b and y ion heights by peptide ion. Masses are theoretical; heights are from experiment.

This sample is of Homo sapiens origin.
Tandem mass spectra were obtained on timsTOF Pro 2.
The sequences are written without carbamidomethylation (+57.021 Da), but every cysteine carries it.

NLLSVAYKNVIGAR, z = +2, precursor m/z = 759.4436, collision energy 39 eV
- peak 228.134 636 (b2)
- peak 341.218 558 (b3)
- peak 428.250 285 (b4)
- peak 515.330 493 (y5)
- peak 598.356 130 (b6)
- peak 629.373 597 (y6)
- peak 757.468 324 (y7)
- peak 920.531 999 (y8)
- peak 991.568 636 (y9)
- peak 1003.557 130 (b9)
- peak 1090.637 311 (y10)
- peak 1102.625 285 (b10)
- peak 1177.669 376 (y11)
- peak 1215.710 143 (b11)
- peak 1290.753 441 (y12)

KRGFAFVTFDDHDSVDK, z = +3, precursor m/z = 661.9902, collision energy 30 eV
- peak 262.140 465 (y2)
- peak 354.203 601 (b6^2)
- peak 403.737 999 (b7^2)
- peak 408.180 114 (y7^2)
- peak 454.261 238 (b8^2)
- peak 527.795 465 (b9^2)
- peak 539.228 318 (y9^2)
- peak 560.330 500 (b5)
- peak 589.752 693 (y10^2)
- peak 639.286 261 (y11^2)
- peak 642.822 272 (b11^2)
- peak 700.326 227 (y6)
- peak 707.399 420 (b6)
- peak 768.865 125 (b13^2)
- peak 806.467 114 (b7)
- peak 812.381 125 (b14^2)
- peak 815.353 375 (y7)
- peak 850.384 307 (y15^2)
- peak 907.515 114 (b8)
- peak 919.429 840 (b16^2)
- peak 928.434 659 (y16^2)
- peak 930.380 148 (y8)
- peak 1077.448 307 (y9)
- peak 1169.610 295 (b10)
- peak 1178.496 318 (y10)

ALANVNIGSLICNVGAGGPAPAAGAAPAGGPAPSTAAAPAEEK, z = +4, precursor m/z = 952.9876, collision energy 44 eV
- peak 370.208 325 (b4)
- peak 405.198 487 (y3)
- peak 469.277 949 (b5)
- peak 536.269 375 (y11^2)
- peak 573.288 724 (y5)
- peak 583.320 537 (b6)
- peak 620.314 587 (y13^2)
- peak 644.325 699 (y6)
- peak 648.825 861 (y14^2)
- peak 677.336 999 (y15^2)
- peak 696.404 387 (b7)
- peak 715.362 125 (y7)
- peak 753.425 275 (b8)
- peak 761.381 512 (y17^2)
- peak 786.399 649 (y8)
- peak 796.899 549 (y18^2)
- peak 887.447 562 (y9)
- peak 896.447 275 (y21^2)
- peak 953.541 275 (b10)
- peak 974.479 612 (y10)
- peak 1064.537 125 (y25^2)
- peak 1071.532 687 (y11)
- peak 1093.048 562 (y26^2)
- peak 1142.569 437 (y12)
- peak 1185.588 337 (y29^2)
- peak 1239.622 649 (y13)
- peak 1296.643 450 (y14)
- peak 1340.699 512 (b13)
- peak 1424.702 312 (y16)
- peak 1521.754 250 (y17)
- peak 1567.826 575 (b16)

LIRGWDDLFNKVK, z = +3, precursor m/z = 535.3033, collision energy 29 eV
- peak 246.181 568 (y2)
- peak 318.197 999 (y5^2)
- peak 374.276 295 (y3)
- peak 374.739 534 (y6^2)
- peak 383.277 114 (b3)
- peak 432.253 636 (y7^2)
- peak 485.261 272 (b8^2)
- peak 488.319 601 (y4)
- peak 558.795 511 (b9^2)
- peak 611.317 125 (y10^2)
- peak 626.377 636 (b5)
- peak 635.388 919 (y5)
- peak 741.404 534 (b6)
- peak 745.909 659 (y12^2)
- peak 748.472 885 (y6)
- peak 856.431 659 (b7)
- peak 863.499 227 (y7)
- peak 969.515 545 (b8)
- peak 1116.584 114 (b9)
- peak 1230.627 386 (b10)

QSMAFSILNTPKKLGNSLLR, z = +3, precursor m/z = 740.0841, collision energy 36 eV
- peak 216.098 110 (b2)
- peak 347.138 329 (b3)
- peak 401.287 121 (y3)
- peak 418.175 724 (b4)
- peak 563.359 285 (y10^2)
- peak 602.362 263 (y5)
- peak 659.383 549 (y6)
- peak 670.904 263 (y12^2)
- peak 727.446 659 (y13^2)
- peak 772.468 296 (y7)
- peak 783.988 505 (y14^2)
- peak 827.504 999 (y15^2)
- peak 900.562 494 (y8)
- peak 901.038 417 (y16^2)
- peak 936.557 702 (y17^2)
- peak 1002.077 538 (y18^2)
- peak 1045.593 516 (y19^2)
- peak 1125.710 483 (y10)

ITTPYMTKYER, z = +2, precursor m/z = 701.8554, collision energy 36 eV
- peak 304.162 223 (y2)
- peak 595.320 239 (y4)
- peak 696.367 339 (y5)
- peak 827.408 999 (y6)
- peak 990.471 116 (y7)
- peak 1087.524 570 (y8)
- peak 1188.572 537 (y9)
- peak 1289.620 83 (y10)

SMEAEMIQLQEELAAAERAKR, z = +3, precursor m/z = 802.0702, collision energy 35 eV
- peak 219.080 601 (b2)
- peak 348.122 669 (b3)
- peak 374.251 398 (y3)
- peak 401.238 999 (y7^2)
- peak 419.159 242 (b4)
- peak 436.757 999 (y8^2)
- peak 493.299 107 (y9^2)
- peak 530.352 107 (y4)
- peak 548.202 514 (b5)
- peak 622.341 97 (y11^2)
- peak 679.243 699 (b6)
- peak 686.371 204 (y12^2)
- peak 742.913 466 (y13^2)
- peak 792.327 349 (b7)
- peak 801.469 495 (y7)
- peak 806.942 815 (y14^2)
- peak 863.484 611 (y15^2)
- peak 920.385 213 (b8)
- peak 929.004 699 (y16^2)
- peak 993.525 534 (y17^2)
- peak 1029.044 689 (y18^2)
- peak 1093.565 524 (y19^2)